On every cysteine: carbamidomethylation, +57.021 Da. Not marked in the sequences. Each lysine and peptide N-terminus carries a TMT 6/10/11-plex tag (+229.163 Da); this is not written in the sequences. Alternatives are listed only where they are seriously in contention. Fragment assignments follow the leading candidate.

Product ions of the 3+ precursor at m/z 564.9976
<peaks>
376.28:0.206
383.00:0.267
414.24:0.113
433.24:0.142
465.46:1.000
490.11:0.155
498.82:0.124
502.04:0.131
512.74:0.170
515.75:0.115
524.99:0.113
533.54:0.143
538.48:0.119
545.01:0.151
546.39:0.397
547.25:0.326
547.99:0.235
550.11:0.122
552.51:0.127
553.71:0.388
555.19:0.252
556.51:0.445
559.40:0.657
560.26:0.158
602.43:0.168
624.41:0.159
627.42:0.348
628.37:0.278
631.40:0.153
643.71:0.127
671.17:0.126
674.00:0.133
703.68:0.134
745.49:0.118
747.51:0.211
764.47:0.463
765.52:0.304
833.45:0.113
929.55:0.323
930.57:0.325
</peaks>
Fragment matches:
  490.11 y4
  745.49 y7 +AAL
  929.55 y9 +PS
  465.46 y9^2
  414.24 b2 +AI
  627.42 b4 +VN
  764.47 b5 +H
  383.00 b5^2
  602.43 b10^2
  703.68 b12^2 +MA
  747.51 b5-NH3
  559.40 parent-H2O^3
Peptide: AIVNHPSAALMALR (0.98)
Monoisotopic mass: 1691.9708 Da | Mass error: +0.1 ppm | Intensity explained: 41% | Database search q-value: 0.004 | Organism: Homo sapiens | Measured neutral mass: 1691.971 Da

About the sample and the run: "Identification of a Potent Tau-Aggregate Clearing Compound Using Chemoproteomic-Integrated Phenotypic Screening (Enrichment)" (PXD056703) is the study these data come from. Derived from Homo sapiens. Sample details: strain: SH-SY5Y; material: cell lysate; extract: streptavidin enrichment of probe-labelled proteins. For digestion, trypsin was used. Spectra from Orbitrap Fusion Lumos, fragmentation method CID. Expect fragment mass errors of up to 0.5 m/z.